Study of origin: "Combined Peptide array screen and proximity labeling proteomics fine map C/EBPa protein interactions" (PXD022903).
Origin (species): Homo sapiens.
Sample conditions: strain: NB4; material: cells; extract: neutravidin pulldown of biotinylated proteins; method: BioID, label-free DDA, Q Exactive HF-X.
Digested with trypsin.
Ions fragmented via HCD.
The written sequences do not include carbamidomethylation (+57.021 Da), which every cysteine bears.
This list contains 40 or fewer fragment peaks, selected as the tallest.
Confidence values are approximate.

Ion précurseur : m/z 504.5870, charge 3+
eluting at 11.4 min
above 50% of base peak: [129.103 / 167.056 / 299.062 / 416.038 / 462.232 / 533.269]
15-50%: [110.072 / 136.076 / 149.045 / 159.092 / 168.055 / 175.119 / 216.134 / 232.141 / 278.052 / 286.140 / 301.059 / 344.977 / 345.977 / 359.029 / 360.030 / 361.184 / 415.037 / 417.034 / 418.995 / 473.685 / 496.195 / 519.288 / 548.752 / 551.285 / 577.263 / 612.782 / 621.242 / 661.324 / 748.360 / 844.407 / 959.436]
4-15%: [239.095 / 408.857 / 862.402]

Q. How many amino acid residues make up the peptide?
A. Residue count: 14.

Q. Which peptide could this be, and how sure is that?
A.
1) SKATYVNSQATGER 99%

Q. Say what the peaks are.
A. Y immonium (136.08), y1 (175.12), b2 (216.13), y3 (361.18), y4 (462.23), y5 (533.27), b5 (551.29), y6 (661.32), y7 (748.36), y8 (862.40)

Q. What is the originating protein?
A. Probable JmjC domain-containing histone demethylation protein 2C (JMJD1C, Q15652), residues 658 to 671.